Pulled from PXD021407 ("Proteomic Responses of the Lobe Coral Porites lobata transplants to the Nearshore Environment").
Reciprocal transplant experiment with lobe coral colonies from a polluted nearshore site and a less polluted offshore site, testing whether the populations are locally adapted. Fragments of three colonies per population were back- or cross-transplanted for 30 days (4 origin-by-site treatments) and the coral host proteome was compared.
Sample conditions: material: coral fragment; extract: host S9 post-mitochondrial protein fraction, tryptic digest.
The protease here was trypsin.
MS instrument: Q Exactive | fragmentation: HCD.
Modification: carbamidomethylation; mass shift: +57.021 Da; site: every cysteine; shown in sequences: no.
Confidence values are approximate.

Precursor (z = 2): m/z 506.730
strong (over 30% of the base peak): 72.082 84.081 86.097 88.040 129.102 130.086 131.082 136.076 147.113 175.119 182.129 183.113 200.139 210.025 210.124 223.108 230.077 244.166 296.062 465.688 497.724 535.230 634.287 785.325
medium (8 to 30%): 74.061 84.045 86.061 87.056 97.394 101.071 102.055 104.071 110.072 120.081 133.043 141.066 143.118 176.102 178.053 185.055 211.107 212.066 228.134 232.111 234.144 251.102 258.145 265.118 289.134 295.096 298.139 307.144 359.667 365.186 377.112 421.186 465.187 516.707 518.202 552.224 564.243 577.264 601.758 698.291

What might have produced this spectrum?
QVSYNNCK
P(correct): 99%

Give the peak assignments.
y1 +K at 147.113; y2 +C at 307.144; y3 +N at 421.186; y4 +N at 535.230; y5 +Y at 698.291; y6 +S at 785.325; b2 +QV at 228.134; y1-H2O at 129.102; y1-NH3 at 130.086; y2-H2O at 289.134; y4-NH3 at 518.202; b2-H2O at 210.124; b2-NH3 at 211.107; b3-NH3 at 298.139; a1 at 101.071; a2 at 200.139; precursor-H2O++ at 497.724; immonium V at 72.082; immonium Q-NH3 at 84.045; immonium K-NH3 at 84.081; immonium N at 87.056; immonium C(cam) at 133.043; immonium Y at 136.076

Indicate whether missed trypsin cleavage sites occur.
No missed sites.